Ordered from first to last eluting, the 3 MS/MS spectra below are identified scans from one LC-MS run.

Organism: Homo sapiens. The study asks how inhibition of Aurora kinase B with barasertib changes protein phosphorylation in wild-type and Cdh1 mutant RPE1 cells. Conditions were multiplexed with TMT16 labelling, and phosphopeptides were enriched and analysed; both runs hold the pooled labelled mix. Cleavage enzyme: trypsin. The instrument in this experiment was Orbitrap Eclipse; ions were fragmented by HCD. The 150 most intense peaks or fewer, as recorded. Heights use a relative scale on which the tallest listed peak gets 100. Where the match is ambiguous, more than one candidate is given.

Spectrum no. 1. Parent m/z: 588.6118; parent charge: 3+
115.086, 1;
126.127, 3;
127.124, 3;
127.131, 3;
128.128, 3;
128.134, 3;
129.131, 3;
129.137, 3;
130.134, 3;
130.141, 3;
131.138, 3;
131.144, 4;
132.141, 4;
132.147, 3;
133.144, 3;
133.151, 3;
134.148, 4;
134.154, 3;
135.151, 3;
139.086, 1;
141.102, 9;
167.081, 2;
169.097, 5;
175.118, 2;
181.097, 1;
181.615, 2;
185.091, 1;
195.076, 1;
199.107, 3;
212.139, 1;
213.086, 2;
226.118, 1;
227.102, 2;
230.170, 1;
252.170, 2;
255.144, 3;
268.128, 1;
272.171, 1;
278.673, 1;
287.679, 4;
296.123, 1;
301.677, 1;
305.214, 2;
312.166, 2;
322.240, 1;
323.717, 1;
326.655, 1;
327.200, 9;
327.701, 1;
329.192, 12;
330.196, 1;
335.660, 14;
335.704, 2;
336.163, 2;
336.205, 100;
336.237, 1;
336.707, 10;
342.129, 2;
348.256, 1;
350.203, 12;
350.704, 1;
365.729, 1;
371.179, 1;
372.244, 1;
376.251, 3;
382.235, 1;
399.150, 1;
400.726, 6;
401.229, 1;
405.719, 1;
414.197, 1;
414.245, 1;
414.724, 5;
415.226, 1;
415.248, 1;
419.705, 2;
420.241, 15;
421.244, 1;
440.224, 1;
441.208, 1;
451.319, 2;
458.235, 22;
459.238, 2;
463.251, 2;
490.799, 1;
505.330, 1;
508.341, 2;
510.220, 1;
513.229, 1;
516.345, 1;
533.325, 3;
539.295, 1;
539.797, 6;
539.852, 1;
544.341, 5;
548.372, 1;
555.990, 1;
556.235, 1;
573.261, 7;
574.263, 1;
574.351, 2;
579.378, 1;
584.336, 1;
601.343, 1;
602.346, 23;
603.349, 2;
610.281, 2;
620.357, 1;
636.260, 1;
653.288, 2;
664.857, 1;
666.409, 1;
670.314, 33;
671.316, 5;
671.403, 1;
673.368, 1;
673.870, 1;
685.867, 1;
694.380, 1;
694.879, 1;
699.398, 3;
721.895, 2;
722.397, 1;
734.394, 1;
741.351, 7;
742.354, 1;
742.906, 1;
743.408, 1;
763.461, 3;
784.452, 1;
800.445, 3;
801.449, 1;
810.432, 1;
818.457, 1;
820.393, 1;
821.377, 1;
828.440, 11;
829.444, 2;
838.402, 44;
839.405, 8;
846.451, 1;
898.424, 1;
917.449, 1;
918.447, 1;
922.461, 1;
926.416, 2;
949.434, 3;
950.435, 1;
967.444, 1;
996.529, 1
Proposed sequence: (+304.21)-DLS(+79.97)PEPAPDEGPR
How sure: 99%
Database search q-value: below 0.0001
Explained peaks: reporter ion (126.127), reporter ion (127.124), reporter ion (127.131), reporter ion (128.128), reporter ion (128.134), reporter ion (129.131), reporter ion (129.137), reporter ion (130.134), reporter ion (130.141), reporter ion (131.138), reporter ion (131.144), reporter ion (132.141), reporter ion (132.147), reporter ion (133.144), reporter ion (133.151), reporter ion (134.148), reporter ion (134.154), reporter ion (135.151), int PA-CO (141.102), int PA (169.097), y1 (175.118), int PD-CO (185.091), int PE-CO (199.107), int PD (213.086), int PE (227.102), y2-NH3 (255.144), y2 (272.171), whole tag (305.214), y3-NH3 (312.166), y6-H2O^2 (326.655), y3 (329.192), y3 M+1 (330.196), y6^2 (335.660), y6^2 M+1 (336.163), int PDE (342.129), y7^2 (371.179), int PDEG (399.150), y8^2 (419.705), b1 (420.241), b1 M+1 (421.244), y4-H2O (440.224), y4-NH3 (441.208), y4 (458.235), y4 M+1 (459.238), a2 (505.330), int PAPDE (510.220), b2 (533.325), y5-NH3 (556.235), y5 (573.261), y5 M+1 (574.263), b3-H3PO4 (602.346), b3-H3PO4 M+1 (603.349), y6-NH3 (653.288), y6 (670.314), y6 M+1 (671.316), b4-H3PO4 (699.398), y7 (741.351), y7 M+1 (742.354), y8-H2O (820.393), y8-NH3 (821.377), b5-H3PO4 (828.440), b5-H3PO4 M+1 (829.444), y8 (838.402), y8 M+1 (839.405), a5 (898.424), b5 (926.416), y9-H2O (949.434), y9-H2O M+1 (950.435), y9 (967.444), b7-H3PO4 (996.529)

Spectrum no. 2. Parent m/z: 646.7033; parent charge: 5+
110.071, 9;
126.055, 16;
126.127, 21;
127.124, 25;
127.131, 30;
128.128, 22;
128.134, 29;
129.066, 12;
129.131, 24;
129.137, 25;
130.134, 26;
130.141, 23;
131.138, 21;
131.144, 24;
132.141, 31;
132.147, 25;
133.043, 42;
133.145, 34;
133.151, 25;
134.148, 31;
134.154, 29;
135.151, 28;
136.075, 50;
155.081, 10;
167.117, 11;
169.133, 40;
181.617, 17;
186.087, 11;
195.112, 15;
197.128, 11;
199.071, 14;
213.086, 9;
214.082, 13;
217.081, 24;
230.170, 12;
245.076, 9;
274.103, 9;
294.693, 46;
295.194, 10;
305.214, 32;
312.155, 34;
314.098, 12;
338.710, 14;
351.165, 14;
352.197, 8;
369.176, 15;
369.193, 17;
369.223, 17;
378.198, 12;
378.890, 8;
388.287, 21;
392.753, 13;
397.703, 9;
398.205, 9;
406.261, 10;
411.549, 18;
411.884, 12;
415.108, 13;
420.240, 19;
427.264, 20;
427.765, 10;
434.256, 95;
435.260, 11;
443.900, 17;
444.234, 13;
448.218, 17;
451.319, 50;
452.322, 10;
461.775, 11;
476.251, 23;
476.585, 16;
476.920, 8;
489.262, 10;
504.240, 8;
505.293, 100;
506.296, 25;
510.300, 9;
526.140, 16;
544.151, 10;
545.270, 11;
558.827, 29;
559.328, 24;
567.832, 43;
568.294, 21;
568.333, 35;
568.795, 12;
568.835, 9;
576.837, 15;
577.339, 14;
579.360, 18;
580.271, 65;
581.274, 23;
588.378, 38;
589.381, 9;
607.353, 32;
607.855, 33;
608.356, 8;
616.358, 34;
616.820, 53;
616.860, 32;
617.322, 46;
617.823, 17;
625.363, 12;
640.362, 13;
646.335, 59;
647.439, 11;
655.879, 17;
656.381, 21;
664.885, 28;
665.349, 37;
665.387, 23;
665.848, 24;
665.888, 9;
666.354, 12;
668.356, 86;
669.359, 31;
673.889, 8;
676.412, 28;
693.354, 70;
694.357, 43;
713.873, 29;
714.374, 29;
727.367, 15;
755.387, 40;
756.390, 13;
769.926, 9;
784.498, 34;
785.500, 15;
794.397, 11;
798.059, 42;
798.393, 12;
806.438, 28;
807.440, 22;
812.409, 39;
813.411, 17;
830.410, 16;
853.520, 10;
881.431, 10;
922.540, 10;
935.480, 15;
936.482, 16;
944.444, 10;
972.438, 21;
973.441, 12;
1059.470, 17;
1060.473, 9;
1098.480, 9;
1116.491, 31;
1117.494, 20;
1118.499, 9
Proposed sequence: (+304.21)-EAYSGC(+57.02)SGPVDSEC(+57.02)PPPPSS(+79.97)PVHK(+304.21)
How sure: 99%
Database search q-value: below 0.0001
Explained peaks: H immonium (110.071), reporter ion (126.127), reporter ion (127.124), reporter ion (127.131), reporter ion (128.128), reporter ion (128.134), reporter ion (129.131), reporter ion (129.137), reporter ion (130.134), reporter ion (130.141), reporter ion (131.138), reporter ion (131.144), reporter ion (132.141), reporter ion (132.147), C(cam) immonium (133.043), reporter ion (133.145), reporter ion (133.151), reporter ion (134.148), reporter ion (134.154), reporter ion (135.151), Y immonium (136.075), int GP (155.081), int PP-CO (167.117), int PV-CO (169.133), int PP (195.112), int PV (197.128), int SE-H2O (199.071), int SE (217.081), y2^2 (294.693), y2^2 M+1 (295.194), whole tag (305.214), int PVD (312.155), int GPVD (369.176), y4^2 (392.753), a1 (406.261), y8^3 (411.549), y8^3 M+1 (411.884), y5-H3PO4^2 (427.264), y5-H3PO4^2 M+1 (427.765), b1 (434.256), b1 M+1 (435.260), y9^3 (443.900), y9^3 M+1 (444.234), y1 (451.319), y1 M+1 (452.322), y5^2 (476.251), b2 (505.293), b2 M+1 (506.296), y8-H3PO4^2 (567.832), y7^2 (568.294), y8-H3PO4^2 M+1 (568.333), y7^2 M+1 (568.795), y8-H3PO4^2 M+2 (568.835), y2 (588.378), y2 M+1 (589.381), y9-H3PO4^2 (616.358), y8^2 (616.820), y9-H3PO4^2 M+1 (616.860), y8^2 M+1 (617.322), y8^2 M+2 (617.823), a3 (640.362), y10-H3PO4^2 (664.885), y9^2 (665.349), y10-H3PO4^2 M+1 (665.387), y9^2 M+1 (665.848), y10-H3PO4^2 M+2 (665.888), y9^2 M+2 (666.354), b3 (668.356), b3 M+1 (669.359), y10^2 (713.873), y10^2 M+1 (714.374), b4 (755.387), b4 M+1 (756.390), y4 (784.498), y4 M+1 (785.500), b5-H2O (794.397), b5 (812.409), b5 M+1 (813.411), y5-H3PO4 (853.520), a6 (944.444), b6 (972.438), b6 M+1 (973.441), b7 (1059.470), b7 M+1 (1060.473), b8-H2O (1098.480), b8 (1116.491), b8 M+1 (1117.494), b8 M+2 (1118.499)

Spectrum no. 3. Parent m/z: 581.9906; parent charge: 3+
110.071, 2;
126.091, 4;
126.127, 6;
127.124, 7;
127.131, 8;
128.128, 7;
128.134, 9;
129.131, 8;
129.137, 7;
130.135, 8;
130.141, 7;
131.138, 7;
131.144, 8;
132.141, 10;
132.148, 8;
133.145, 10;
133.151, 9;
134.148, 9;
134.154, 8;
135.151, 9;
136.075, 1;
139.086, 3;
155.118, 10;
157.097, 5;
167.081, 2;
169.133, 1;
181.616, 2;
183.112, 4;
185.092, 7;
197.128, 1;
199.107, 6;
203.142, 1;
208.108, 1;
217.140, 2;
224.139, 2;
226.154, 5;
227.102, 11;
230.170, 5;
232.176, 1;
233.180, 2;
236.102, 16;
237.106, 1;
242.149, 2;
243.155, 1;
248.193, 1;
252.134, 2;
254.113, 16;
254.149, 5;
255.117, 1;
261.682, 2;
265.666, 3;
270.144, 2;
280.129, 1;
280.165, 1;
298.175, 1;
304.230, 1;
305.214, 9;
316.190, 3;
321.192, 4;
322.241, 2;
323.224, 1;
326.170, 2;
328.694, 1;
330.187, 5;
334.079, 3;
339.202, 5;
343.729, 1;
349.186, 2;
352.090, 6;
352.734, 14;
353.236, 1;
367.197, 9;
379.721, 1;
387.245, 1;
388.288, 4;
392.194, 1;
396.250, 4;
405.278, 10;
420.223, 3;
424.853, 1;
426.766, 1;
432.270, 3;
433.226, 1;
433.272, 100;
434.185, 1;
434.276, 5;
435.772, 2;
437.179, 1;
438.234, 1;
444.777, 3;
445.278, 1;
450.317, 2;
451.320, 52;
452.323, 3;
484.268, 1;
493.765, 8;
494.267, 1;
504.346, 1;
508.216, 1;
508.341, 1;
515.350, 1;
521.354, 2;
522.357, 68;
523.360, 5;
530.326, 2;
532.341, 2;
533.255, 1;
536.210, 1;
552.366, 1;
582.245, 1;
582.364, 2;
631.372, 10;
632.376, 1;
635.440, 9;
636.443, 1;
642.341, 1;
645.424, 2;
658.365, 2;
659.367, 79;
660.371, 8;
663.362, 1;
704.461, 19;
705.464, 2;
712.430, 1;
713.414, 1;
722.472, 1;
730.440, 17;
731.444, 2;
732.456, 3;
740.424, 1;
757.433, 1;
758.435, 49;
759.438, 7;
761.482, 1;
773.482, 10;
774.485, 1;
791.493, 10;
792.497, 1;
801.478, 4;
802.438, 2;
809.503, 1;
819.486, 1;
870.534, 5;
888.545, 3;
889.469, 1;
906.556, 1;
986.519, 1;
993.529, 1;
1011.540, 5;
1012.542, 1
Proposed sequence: (+304.21)-QPEVPSS(+79.97)LAK(+304.21)
How sure: 98%
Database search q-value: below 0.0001
Explained peaks: reporter ion (126.127), reporter ion (127.124), reporter ion (127.131), reporter ion (128.128), reporter ion (128.134), reporter ion (129.131), reporter ion (129.137), reporter ion (130.135), reporter ion (130.141), reporter ion (131.138), reporter ion (131.144), reporter ion (132.141), reporter ion (132.148), reporter ion (133.145), reporter ion (133.151), reporter ion (134.148), reporter ion (134.154), reporter ion (135.151), int PS-CO (157.097), int PS-H2O (167.081), int VP-CO (169.133), int PS (185.092), int VP (197.128), int PE-CO (199.107), int PE (227.102), y2^2 (261.682), whole tag (305.214), int PEV (326.170), int PSS(+79.97)-H2O (334.079), int PSS(+79.97) (352.090), y4-H3PO4^2 (352.734), y4-H3PO4^2 M+1 (353.236), y5-H3PO4^2 (396.250), a1 (405.278), b1 (433.272), b1 M+1 (434.276), y6-H3PO4^2 (444.777), y6-H3PO4^2 M+1 (445.278), y1 (451.320), y1 M+1 (452.323), y6^2 (493.765), y6^2 M+1 (494.267), y2-H2O (504.346), y2 (522.357), y2 M+1 (523.360), b2 (530.326), int PSS(+79.97)LA (536.210), a3 (631.372), a3 M+1 (632.376), y3 (635.440), y3 M+1 (636.443), b3-NH3 (642.341), b3 (659.367), b3 M+1 (660.371), y4-H3PO4 (704.461), y4-H3PO4 M+1 (705.464), a4 (730.440), a4 M+1 (731.444), b4-H2O (740.424), b4 (758.435), b4 M+1 (759.438), y5-H3PO4 (791.493), y5-H3PO4 M+1 (792.497), y4 (802.438), y6-H3PO4 (888.545), y5 (889.469), y6 (986.519), b7-H3PO4 (1011.540), b7-H3PO4 M+1 (1012.542)